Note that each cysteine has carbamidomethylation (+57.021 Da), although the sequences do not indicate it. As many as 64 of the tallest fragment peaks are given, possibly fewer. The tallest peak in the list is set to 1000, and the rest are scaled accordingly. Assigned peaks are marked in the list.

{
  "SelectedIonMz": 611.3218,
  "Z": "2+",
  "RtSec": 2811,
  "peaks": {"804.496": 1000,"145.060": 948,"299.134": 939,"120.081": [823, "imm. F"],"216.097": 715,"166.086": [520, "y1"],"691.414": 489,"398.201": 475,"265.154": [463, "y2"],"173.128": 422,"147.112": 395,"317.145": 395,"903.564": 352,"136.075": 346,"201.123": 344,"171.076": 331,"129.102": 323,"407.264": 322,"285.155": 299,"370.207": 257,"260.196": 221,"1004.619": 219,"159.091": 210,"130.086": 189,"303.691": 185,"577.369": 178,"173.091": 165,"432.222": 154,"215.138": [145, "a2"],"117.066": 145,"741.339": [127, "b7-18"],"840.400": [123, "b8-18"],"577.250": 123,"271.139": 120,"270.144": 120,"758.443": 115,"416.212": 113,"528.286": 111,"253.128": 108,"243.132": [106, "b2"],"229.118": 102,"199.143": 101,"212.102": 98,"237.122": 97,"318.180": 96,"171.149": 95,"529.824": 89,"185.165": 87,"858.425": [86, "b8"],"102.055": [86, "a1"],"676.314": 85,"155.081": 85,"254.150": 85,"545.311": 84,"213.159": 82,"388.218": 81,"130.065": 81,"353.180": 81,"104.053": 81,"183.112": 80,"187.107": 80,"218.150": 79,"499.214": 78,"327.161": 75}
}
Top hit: EIVNSESVVVF 70%
Neutral mass: 1220.629 Da

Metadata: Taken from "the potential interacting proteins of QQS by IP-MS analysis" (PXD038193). The sample is from Arabidopsis thaliana. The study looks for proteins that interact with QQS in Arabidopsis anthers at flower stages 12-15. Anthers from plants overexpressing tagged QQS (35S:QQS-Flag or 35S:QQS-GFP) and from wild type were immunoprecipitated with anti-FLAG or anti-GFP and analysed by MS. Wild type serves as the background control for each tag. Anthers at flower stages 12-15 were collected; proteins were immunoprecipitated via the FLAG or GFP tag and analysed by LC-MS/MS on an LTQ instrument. Conditions of this sample: material: anthers; time: flower stage 12-15; genotype: wild type; extract: anti-FLAG immunoprecipitation. Digestion of the proteins employed trypsin. MS instrument: LTQ | fragmentation: HCD.